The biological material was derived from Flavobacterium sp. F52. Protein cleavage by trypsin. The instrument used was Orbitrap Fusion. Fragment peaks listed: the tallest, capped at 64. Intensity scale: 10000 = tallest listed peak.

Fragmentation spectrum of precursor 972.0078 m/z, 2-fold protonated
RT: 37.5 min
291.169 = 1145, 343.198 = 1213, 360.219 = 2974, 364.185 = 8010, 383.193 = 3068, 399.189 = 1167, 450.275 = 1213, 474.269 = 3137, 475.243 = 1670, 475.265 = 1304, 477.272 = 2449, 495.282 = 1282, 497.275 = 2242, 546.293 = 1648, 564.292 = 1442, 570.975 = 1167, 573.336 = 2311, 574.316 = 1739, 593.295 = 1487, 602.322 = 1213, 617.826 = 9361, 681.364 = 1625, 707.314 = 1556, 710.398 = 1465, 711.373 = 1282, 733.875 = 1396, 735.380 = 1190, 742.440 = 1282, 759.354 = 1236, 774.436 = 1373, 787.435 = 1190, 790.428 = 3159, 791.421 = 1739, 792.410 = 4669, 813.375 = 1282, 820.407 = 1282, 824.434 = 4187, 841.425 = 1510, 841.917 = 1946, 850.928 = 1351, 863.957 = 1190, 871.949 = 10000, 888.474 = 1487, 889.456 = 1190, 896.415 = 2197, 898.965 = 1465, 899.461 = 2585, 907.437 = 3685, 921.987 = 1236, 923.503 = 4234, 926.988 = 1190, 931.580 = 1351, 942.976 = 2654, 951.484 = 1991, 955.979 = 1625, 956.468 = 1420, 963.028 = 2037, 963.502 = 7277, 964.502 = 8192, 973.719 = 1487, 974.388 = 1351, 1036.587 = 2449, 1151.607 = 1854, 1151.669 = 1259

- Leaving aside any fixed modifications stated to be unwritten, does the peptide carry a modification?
  Nope.

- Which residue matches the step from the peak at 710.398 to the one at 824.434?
  Observed difference: 114.036. Matching residue: asparagine (N). Residue mass: 114.043.

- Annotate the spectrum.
  360.219 [y3]; 474.269 [y4]; 573.336 [y5]; 710.398 [y6]; 824.434 [y7]; 923.503 [y8]; 1036.587 [y9]; 1151.607 [y10]; 733.875 [y13++]; 790.428 [y14++]; 871.949 [y15++]; 364.185 [b3]; 477.272 [b4]; 564.292 [b5]; 792.410 [b7]; 907.437 [b8]; 735.380 [b13++]; 898.965 [b16++]; 343.198 [y3-NH3]; 681.364 [y12-H2O++]; 546.293 [b5-H2O]; 963.028 [precursor-H2O++]; 963.502 [precursor-NH3++]; 899.461 [b16++ isotope]

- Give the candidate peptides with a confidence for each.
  {"TVYLSDLDIVNHVNNVK": 0.99}

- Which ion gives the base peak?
  The annotation at m/z 871.949 is y15++, which stands for the last 15 residues (YLSDLDIVNHVNNVK), charge 2+.

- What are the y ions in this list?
  y3, y4, y5, y6, y7, y8, y9, y10, y13, y14 and y15.

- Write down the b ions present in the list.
  b3, b4, b5, b7, b8, b13 and b16.